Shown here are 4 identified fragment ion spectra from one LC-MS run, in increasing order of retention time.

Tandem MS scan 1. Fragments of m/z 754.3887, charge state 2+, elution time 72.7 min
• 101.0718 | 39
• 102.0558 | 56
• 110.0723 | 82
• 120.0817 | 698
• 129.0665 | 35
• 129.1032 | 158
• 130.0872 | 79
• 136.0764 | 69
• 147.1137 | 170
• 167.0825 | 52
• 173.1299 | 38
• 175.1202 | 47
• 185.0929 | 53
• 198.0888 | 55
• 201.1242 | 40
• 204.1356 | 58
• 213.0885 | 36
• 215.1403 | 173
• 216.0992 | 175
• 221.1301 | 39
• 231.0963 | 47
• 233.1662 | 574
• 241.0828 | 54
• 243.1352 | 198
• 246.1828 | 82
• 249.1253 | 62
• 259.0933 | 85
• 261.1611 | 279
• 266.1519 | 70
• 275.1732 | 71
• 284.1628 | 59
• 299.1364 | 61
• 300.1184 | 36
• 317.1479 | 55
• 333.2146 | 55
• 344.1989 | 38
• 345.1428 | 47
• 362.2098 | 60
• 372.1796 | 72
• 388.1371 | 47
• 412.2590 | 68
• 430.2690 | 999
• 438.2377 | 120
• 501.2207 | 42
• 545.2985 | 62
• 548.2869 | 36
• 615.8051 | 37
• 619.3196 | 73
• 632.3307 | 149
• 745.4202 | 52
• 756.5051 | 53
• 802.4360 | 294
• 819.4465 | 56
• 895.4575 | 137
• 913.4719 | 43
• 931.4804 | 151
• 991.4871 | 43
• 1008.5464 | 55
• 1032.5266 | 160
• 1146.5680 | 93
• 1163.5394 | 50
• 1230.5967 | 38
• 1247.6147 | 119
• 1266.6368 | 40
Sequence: LFTNTEGLSDPSVK
Certainty: very strong
Ion assignments:
• 101.0718 | 39 unassigned
• 102.0558 | 56 imm. E
• 110.0723 | 82 unassigned
• 120.0817 | 698 imm. F
• 129.0665 | 35 unassigned
• 129.1032 | 158 y1-H2O
• 130.0872 | 79 y1-NH3
• 136.0764 | 69 unassigned
• 147.1137 | 170 y1
• 167.0825 | 52 PS-H2O internal
• 173.1299 | 38 LS-CO internal
• 175.1202 | 47 unassigned
• 185.0929 | 53 PS internal
• 198.0888 | 55 TN-H2O internal
• 201.1242 | 40 LS internal
• 204.1356 | 58 unassigned
• 213.0885 | 36 DP internal
• 215.1403 | 173 unassigned
• 216.0992 | 175 TN internal
• 221.1301 | 39 FT-CO internal
• 231.0963 | 47 unassigned
• 233.1662 | 574 a2
• 241.0828 | 54 unassigned
• 243.1352 | 198 unassigned
• 246.1828 | 82 y2
• 249.1253 | 62 FT internal
• 259.0933 | 85 unassigned
• 261.1611 | 279 b2
• 266.1519 | 70 PSV-H2O internal
• 275.1732 | 71 unassigned
• 284.1628 | 59 PSV internal
• 299.1364 | 61 TNT-H2O internal
• 300.1184 | 36 SDP internal
• 317.1479 | 55 TNT internal
• 333.2146 | 55 y3
• 344.1989 | 38 b3-H2O
• 345.1428 | 47 NTE internal
• 362.2098 | 60 b3
• 372.1796 | 72 unassigned
• 388.1371 | 47 unassigned
• 412.2590 | 68 y4-H2O
• 430.2690 | 999 y4
• 438.2377 | 120 unassigned
• 501.2207 | 42 unassigned
• 545.2985 | 62 y5
• 548.2869 | 36 unassigned
• 615.8051 | 37 y12-NH3²⁺
• 619.3196 | 73 unassigned
• 632.3307 | 149 y6
• 745.4202 | 52 y7
• 756.5051 | 53 unassigned
• 802.4360 | 294 y8
• 819.4465 | 56 unassigned
• 895.4575 | 137 unassigned
• 913.4719 | 43 y9-H2O
• 931.4804 | 151 y9
• 991.4871 | 43 unassigned
• 1008.5464 | 55 unassigned
• 1032.5266 | 160 y10
• 1146.5680 | 93 y11
• 1163.5394 | 50 unassigned
• 1230.5967 | 38 y12-NH3
• 1247.6147 | 119 y12
• 1266.6368 | 40 unassigned
Looks chimeric with: IEEELGSEAIYAGK (2+), giving y2 204.1356, b2 243.1352, y3 275.1732, b3 372.1796, y4 438.2377, b4 501.2207, y9 895.4575, y10 1008.5464, y12 1266.6368

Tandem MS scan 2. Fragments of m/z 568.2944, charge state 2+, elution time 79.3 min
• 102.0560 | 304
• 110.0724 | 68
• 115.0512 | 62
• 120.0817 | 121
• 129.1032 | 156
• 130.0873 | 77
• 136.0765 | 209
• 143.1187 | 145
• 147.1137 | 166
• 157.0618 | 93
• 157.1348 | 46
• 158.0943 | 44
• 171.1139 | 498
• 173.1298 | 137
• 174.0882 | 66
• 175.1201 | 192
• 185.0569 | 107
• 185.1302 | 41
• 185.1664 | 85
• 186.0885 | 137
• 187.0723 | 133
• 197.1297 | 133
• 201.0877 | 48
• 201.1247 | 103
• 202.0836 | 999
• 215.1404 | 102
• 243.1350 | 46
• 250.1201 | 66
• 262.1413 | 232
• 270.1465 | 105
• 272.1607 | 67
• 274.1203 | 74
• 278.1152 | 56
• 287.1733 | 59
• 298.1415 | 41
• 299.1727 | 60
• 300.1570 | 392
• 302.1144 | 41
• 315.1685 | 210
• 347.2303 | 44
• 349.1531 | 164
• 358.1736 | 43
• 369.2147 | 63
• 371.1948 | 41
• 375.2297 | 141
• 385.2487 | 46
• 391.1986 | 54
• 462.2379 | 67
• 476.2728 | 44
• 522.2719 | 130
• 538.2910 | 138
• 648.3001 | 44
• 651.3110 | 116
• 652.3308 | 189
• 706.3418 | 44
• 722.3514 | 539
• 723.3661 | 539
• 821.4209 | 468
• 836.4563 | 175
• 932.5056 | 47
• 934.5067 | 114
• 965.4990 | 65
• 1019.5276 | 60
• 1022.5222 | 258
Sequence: SNIVAEFAER
Certainty: very strong
Ion assignments:
• 102.0560 | 304 imm. E
• 110.0724 | 68 unassigned
• 115.0512 | 62 unassigned
• 120.0817 | 121 imm. F
• 129.1032 | 156 unassigned
• 130.0873 | 77 unassigned
• 136.0765 | 209 unassigned
• 143.1187 | 145 unassigned
• 147.1137 | 166 unassigned
• 157.0618 | 93 unassigned
• 157.1348 | 46 unassigned
• 158.0943 | 44 y1-NH3
• 171.1139 | 498 unassigned
• 173.1298 | 137 unassigned
• 174.0882 | 66 a2
• 175.1201 | 192 y1
• 185.0569 | 107 b2-NH3
• 185.1302 | 41 unassigned
• 185.1664 | 85 unassigned
• 186.0885 | 137 unassigned
• 187.0723 | 133 unassigned
• 197.1297 | 133 unassigned
• 201.0877 | 48 unassigned
• 201.1247 | 103 unassigned
• 202.0836 | 999 b2
• 215.1404 | 102 unassigned
• 243.1350 | 46 unassigned
• 250.1201 | 66 unassigned
• 262.1413 | 232 unassigned
• 270.1465 | 105 unassigned
• 272.1607 | 67 unassigned
• 274.1203 | 74 unassigned
• 278.1152 | 56 unassigned
• 287.1733 | 59 a3
• 298.1415 | 41 b3-NH3
• 299.1727 | 60 unassigned
• 300.1570 | 392 unassigned
• 302.1144 | 41 unassigned
• 315.1685 | 210 b3
• 347.2303 | 44 unassigned
• 349.1531 | 164 unassigned
• 358.1736 | 43 y3-NH3
• 369.2147 | 63 unassigned
• 371.1948 | 41 unassigned
• 375.2297 | 141 unassigned
• 385.2487 | 46 unassigned
• 391.1986 | 54 unassigned
• 462.2379 | 67 unassigned
• 476.2728 | 44 unassigned
• 522.2719 | 130 y4
• 538.2910 | 138 unassigned
• 648.3001 | 44 unassigned
• 651.3110 | 116 y5
• 652.3308 | 189 unassigned
• 706.3418 | 44 unassigned
• 722.3514 | 539 y6
• 723.3661 | 539 unassigned
• 821.4209 | 468 y7
• 836.4563 | 175 unassigned
• 932.5056 | 47 unassigned
• 934.5067 | 114 y8
• 965.4990 | 65 unassigned
• 1019.5276 | 60 unassigned
• 1022.5222 | 258 unassigned
Looks chimeric with: LGEIANYLDK (2+), giving y1 147.1137, b2 171.1139, y2 262.1413, b3 300.1570, y4 538.2910, y5 652.3308, y7 836.4563, y8 965.4990, y9 1022.5222

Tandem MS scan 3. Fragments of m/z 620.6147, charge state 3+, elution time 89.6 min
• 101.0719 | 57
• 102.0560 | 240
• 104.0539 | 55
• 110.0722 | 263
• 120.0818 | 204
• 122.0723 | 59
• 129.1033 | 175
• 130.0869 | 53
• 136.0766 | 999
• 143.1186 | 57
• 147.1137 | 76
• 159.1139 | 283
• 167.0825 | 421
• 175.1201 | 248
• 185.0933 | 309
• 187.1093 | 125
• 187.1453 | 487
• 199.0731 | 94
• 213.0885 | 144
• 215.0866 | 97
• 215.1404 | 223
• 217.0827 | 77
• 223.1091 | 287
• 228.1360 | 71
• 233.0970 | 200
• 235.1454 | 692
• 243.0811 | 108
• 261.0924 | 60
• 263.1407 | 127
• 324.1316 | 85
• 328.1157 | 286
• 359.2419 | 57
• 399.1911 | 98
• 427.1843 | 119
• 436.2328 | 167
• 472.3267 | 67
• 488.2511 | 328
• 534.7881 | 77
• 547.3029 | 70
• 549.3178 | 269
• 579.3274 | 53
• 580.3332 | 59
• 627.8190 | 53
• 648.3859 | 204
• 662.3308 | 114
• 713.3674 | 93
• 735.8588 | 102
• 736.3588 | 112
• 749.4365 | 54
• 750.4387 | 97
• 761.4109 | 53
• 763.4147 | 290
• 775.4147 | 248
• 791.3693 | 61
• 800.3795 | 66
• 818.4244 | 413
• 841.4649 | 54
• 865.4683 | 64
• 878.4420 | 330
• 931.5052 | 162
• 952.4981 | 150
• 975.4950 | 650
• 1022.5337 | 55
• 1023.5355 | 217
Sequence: EMESEADHIGC(+57.02)ELLAR
Certainty: very strong
Ion assignments:
• 101.0719 | 57 unassigned
• 102.0560 | 240 a1
• 104.0539 | 55 imm. M
• 110.0722 | 263 imm. H
• 120.0818 | 204 unassigned
• 122.0723 | 59 unassigned
• 129.1033 | 175 unassigned
• 130.0869 | 53 unassigned
• 136.0766 | 999 unassigned
• 143.1186 | 57 unassigned
• 147.1137 | 76 unassigned
• 159.1139 | 283 unassigned
• 167.0825 | 421 unassigned
• 175.1201 | 248 y1
• 185.0933 | 309 unassigned
• 187.1093 | 125 unassigned
• 187.1453 | 487 unassigned
• 199.0731 | 94 unassigned
• 213.0885 | 144 unassigned
• 215.0866 | 97 unassigned
• 215.1404 | 223 unassigned
• 217.0827 | 77 unassigned
• 223.1091 | 287 unassigned
• 228.1360 | 71 unassigned
• 233.0970 | 200 a2
• 235.1454 | 692 unassigned
• 243.0811 | 108 b2-H2O
• 261.0924 | 60 b2
• 263.1407 | 127 unassigned
• 324.1316 | 85 unassigned
• 328.1157 | 286 unassigned
• 359.2419 | 57 y3
• 399.1911 | 98 unassigned
• 427.1843 | 119 unassigned
• 436.2328 | 167 unassigned
• 472.3267 | 67 y4
• 488.2511 | 328 unassigned
• 534.7881 | 77 y9²⁺
• 547.3029 | 70 unassigned
• 549.3178 | 269 unassigned
• 579.3274 | 53 unassigned
• 580.3332 | 59 unassigned
• 627.8190 | 53 y11²⁺
• 648.3859 | 204 unassigned
• 662.3308 | 114 unassigned
• 713.3674 | 93 unassigned
• 735.8588 | 102 y13²⁺
• 736.3588 | 112 y13²⁺ iso1
• 749.4365 | 54 unassigned
• 750.4387 | 97 unassigned
• 761.4109 | 53 unassigned
• 763.4147 | 290 unassigned
• 775.4147 | 248 unassigned
• 791.3693 | 61 y14-H2O²⁺
• 800.3795 | 66 y14²⁺
• 818.4244 | 413 y7
• 841.4649 | 54 unassigned
• 865.4683 | 64 unassigned
• 878.4420 | 330 unassigned
• 931.5052 | 162 y8
• 952.4981 | 150 unassigned
• 975.4950 | 650 unassigned
• 1022.5337 | 55 unassigned
• 1023.5355 | 217 unassigned
Looks chimeric with: YVPDDVLFNR (2+), giving b2 263.1407, y3 436.2328, y4 549.3178, y5 648.3859, y6 763.4147, y7 878.4420, y8 975.4950

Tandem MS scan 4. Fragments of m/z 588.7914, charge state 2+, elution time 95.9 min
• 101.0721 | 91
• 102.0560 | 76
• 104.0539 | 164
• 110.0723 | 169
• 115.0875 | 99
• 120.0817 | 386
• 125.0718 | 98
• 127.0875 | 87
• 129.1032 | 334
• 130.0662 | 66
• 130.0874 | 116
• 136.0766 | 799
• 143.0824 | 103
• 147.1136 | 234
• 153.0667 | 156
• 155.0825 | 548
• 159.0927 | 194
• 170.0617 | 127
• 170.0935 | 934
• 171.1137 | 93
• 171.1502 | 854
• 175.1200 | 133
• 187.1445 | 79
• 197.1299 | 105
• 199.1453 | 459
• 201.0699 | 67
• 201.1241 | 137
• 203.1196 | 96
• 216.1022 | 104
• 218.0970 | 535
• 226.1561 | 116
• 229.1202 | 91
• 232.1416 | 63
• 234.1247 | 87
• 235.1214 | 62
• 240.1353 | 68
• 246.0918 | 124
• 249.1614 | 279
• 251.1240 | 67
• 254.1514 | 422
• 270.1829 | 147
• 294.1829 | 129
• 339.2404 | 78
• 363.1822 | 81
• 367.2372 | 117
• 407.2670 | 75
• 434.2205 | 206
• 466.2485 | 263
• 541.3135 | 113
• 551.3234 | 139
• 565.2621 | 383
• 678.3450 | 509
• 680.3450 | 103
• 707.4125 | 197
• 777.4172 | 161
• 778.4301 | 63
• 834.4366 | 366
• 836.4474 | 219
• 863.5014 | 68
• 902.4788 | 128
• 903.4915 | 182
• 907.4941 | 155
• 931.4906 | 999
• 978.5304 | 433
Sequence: NMPGVLMAMGR
Certainty: very strong
Ion assignments:
• 101.0721 | 91 unassigned
• 102.0560 | 76 unassigned
• 104.0539 | 164 imm. M
• 110.0723 | 169 unassigned
• 115.0875 | 99 unassigned
• 120.0817 | 386 unassigned
• 125.0718 | 98 unassigned
• 127.0875 | 87 unassigned
• 129.1032 | 334 unassigned
• 130.0662 | 66 unassigned
• 130.0874 | 116 unassigned
• 136.0766 | 799 unassigned
• 143.0824 | 103 unassigned
• 147.1136 | 234 unassigned
• 153.0667 | 156 unassigned
• 155.0825 | 548 unassigned
• 159.0927 | 194 unassigned
• 170.0617 | 127 unassigned
• 170.0935 | 934 unassigned
• 171.1137 | 93 unassigned
• 171.1502 | 854 unassigned
• 175.1200 | 133 y1
• 187.1445 | 79 unassigned
• 197.1299 | 105 unassigned
• 199.1453 | 459 unassigned
• 201.0699 | 67 unassigned
• 201.1241 | 137 unassigned
• 203.1196 | 96 unassigned
• 216.1022 | 104 unassigned
• 218.0970 | 535 a2
• 226.1561 | 116 unassigned
• 229.1202 | 91 unassigned
• 232.1416 | 63 y2
• 234.1247 | 87 unassigned
• 235.1214 | 62 unassigned
• 240.1353 | 68 unassigned
• 246.0918 | 124 b2
• 249.1614 | 279 unassigned
• 251.1240 | 67 unassigned
• 254.1514 | 422 PGV internal
• 270.1829 | 147 unassigned
• 294.1829 | 129 unassigned
• 339.2404 | 78 unassigned
• 363.1822 | 81 y3
• 367.2372 | 117 PGVL internal
• 407.2670 | 75 unassigned
• 434.2205 | 206 y4
• 466.2485 | 263 y9²⁺
• 541.3135 | 113 unassigned
• 551.3234 | 139 unassigned
• 565.2621 | 383 y5
• 678.3450 | 509 y6
• 680.3450 | 103 unassigned
• 707.4125 | 197 unassigned
• 777.4172 | 161 y7
• 778.4301 | 63 unassigned
• 834.4366 | 366 y8
• 836.4474 | 219 unassigned
• 863.5014 | 68 unassigned
• 902.4788 | 128 unassigned
• 903.4915 | 182 unassigned
• 907.4941 | 155 unassigned
• 931.4906 | 999 y9
• 978.5304 | 433 unassigned
Looks chimeric with: VVAAEGVGSLFK (2+), giving y1 147.1136, b2 199.1453, b3 270.1829, y2 294.1829, y3 407.2670, y5 551.3234, y7 707.4125, y9 907.4941, y10 978.5304

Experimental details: organism=Candida albicans. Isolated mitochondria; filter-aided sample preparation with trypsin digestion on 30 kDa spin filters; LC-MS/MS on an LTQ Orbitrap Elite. Experimental condition: material: isolated mitochondria; extract: FASP trypsin digest. Proteins were proteolysed with trypsin. Instrument: LTQ Orbitrap Elite (fragmentation by HCD).